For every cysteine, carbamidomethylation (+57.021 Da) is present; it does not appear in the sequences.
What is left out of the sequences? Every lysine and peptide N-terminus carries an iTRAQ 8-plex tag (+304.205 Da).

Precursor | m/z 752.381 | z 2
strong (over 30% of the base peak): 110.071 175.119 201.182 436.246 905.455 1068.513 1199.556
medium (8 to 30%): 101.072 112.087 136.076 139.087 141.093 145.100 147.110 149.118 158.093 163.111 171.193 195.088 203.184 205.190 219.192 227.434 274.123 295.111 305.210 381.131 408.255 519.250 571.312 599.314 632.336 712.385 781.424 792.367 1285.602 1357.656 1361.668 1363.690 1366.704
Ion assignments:
175.119  y1
1068.513  y8
436.246  b1
905.455  y7
792.367  y6
599.314  b2
136.076  imm. Y
571.312  a2
112.087  imm. R-NH3
408.255  a1
519.250  y4
632.336  y5
158.093  y1-NH3
101.072  imm. Q
Top hit: MYLCLSQER (0.99)
Modified residues: only the fixed ones
Theoretical neutral mass: 1502.7528 Da
Share of listed intensity explained: 39%
Backbone bonds with an ion: 6 of 8
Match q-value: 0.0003
Protein match: Recombining binding protein suppressor of hairless (RBPJ, A0A452FLR3)

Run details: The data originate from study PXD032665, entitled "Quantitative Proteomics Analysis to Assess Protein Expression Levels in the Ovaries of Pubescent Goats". Sample source (organism): Capra hircus. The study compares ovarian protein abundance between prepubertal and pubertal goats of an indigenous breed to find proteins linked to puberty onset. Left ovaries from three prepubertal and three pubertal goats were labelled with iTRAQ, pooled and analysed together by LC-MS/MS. Recorded for this sample: strain: Anhui white goat; material: ovary; itraq mix: prepubertal and pubertal ovaries. For digestion, trypsin was used. Data were collected on Q Exactive HF.